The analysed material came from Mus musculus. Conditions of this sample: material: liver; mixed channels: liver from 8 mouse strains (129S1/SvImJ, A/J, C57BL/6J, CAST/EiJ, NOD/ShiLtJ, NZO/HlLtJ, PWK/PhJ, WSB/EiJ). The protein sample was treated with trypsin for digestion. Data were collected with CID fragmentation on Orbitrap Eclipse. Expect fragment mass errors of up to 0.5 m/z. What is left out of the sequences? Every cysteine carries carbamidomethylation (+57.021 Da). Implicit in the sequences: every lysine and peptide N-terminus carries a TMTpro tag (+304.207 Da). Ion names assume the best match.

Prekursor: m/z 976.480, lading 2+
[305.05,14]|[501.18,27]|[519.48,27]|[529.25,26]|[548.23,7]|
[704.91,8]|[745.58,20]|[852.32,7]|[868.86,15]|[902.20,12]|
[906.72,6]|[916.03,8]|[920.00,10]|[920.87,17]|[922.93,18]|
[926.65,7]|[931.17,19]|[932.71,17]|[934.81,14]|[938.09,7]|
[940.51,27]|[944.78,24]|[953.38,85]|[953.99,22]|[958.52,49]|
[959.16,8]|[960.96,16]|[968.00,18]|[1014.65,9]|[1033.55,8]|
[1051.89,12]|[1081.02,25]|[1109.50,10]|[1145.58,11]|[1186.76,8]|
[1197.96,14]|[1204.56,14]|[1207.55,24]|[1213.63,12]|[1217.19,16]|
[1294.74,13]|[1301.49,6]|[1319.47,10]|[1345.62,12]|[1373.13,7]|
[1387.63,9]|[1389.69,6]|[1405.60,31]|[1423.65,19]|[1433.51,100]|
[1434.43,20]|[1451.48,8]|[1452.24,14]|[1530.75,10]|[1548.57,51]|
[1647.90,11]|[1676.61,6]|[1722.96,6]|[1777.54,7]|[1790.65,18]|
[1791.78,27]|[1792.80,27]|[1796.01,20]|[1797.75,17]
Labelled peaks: -
Best match: no confident match